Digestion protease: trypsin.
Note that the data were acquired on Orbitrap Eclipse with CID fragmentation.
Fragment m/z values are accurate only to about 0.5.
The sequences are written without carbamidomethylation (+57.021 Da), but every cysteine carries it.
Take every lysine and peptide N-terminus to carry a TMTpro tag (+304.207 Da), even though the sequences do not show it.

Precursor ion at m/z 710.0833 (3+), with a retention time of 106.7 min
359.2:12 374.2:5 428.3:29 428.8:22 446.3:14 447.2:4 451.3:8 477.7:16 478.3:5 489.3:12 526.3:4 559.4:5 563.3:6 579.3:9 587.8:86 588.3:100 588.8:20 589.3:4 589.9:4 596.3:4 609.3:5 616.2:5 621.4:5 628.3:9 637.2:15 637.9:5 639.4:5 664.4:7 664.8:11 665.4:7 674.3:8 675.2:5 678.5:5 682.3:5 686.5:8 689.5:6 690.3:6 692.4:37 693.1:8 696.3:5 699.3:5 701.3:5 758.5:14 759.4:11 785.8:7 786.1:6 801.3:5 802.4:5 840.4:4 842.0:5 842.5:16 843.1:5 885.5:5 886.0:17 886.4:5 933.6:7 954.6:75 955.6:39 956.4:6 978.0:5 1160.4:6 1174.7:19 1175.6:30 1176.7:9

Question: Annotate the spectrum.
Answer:
| m/z | ion |
|---|---|
| 359.2 | y3 |
| 428.3 | y4-H2O or b6(2+) |
| 446.3 | y4 |
| 447.2 | y4 13C |
| 477.7 | b7(2+) |
| 489.3 | b2 |
| 526.3 | b8(2+) |
| 559.4 | y5 |
| 588.3 | y10(2+) |
| 637.2 | y11(2+) |
| 664.8 | b10(2+) |
| 758.5 | b5 |
| 842.5 | b13(2+) |
| 886.0 | b14(2+) |
| 954.6 | b7 |
| 955.6 | b7 13C |
| 1174.7 | y10 |

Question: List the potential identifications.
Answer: LAPGDPVPYIIELSIAR
ID confidence: confident